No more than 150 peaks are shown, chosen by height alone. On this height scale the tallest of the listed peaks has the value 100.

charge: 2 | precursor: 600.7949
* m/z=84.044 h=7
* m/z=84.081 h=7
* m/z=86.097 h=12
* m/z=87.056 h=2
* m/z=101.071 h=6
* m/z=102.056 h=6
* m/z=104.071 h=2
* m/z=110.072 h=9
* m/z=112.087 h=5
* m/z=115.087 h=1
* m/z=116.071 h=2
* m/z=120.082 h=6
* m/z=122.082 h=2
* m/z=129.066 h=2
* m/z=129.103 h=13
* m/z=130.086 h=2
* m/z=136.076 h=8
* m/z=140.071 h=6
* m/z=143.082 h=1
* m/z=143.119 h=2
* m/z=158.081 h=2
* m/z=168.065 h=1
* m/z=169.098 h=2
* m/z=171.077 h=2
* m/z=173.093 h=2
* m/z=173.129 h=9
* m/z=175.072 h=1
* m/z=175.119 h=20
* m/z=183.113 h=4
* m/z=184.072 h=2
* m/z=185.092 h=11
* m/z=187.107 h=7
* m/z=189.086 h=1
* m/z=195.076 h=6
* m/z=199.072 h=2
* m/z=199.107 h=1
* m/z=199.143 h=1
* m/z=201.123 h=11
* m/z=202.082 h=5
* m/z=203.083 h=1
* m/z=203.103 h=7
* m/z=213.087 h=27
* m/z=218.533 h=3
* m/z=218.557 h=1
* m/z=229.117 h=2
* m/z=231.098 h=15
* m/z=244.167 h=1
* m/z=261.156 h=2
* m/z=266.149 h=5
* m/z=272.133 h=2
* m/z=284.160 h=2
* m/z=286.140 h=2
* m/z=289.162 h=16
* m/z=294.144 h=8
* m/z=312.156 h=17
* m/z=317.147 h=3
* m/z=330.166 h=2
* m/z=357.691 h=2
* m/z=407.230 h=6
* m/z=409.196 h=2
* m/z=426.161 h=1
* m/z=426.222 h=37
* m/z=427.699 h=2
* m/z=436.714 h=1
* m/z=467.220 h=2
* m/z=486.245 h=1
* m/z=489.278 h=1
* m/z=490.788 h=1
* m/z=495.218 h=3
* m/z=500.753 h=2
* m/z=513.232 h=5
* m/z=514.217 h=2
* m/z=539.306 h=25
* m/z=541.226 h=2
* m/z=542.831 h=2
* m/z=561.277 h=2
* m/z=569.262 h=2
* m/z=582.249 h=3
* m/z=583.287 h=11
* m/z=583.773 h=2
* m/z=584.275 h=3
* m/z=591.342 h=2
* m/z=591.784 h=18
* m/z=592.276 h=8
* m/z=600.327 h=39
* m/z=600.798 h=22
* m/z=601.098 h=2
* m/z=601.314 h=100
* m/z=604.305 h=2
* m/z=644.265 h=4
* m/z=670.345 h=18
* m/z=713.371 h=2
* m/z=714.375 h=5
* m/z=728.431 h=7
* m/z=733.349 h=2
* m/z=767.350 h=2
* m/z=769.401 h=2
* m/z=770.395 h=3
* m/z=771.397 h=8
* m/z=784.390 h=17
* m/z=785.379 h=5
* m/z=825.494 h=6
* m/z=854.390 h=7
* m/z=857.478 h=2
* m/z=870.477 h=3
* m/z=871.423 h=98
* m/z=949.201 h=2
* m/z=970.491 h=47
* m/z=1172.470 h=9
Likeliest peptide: ETVSNMIHNR
Assignment confidence: 0.99
Formula: C48H81N17O17S
Theoretical neutral mass: 1199.5717 Da
Explained intensity: 57%
Bond coverage: 8 of 9
Protein's organism: Homo sapiens
Order taken from the database: E1-T2
Annotated peaks: 84.044 E-H2O immonium; 86.097 L/I immonium; 87.056 N immonium; 102.056 a1; 110.072 H immonium; 112.087 R-NH3 immonium; 169.098 internal VS-H2O; 173.129 internal TV-CO; 175.119 y1; 183.113 internal TV-H2O; 184.072 internal SN-H2O; 187.107 internal VS; 201.123 internal TV; 202.082 internal SN; 203.083 internal SN isotope; 203.103 a2; 213.087 b2-H2O; 231.098 b2; 272.133 y2-NH3; 289.162 y2; 312.156 b3-H2O; 330.166 b3; 409.196 y3-NH3; 426.222 y3; 427.699 y7-NH3^2+; 513.232 b5-H2O; 514.217 b5-NH3; 539.306 y4; 591.784 parent-H2O^2+; 592.276 parent-NH3^2+; 600.798 parent^2+; 670.345 y5; 784.390 y6; 854.390 y7-NH3; 871.423 y7; 970.491 y8

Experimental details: Sample origin: Homo sapiens. Sample conditions: extract: MHC class I immunoprecipitated peptides. Prep note: protease digestion skipped. Tandem mass spectra were obtained on orbitrap.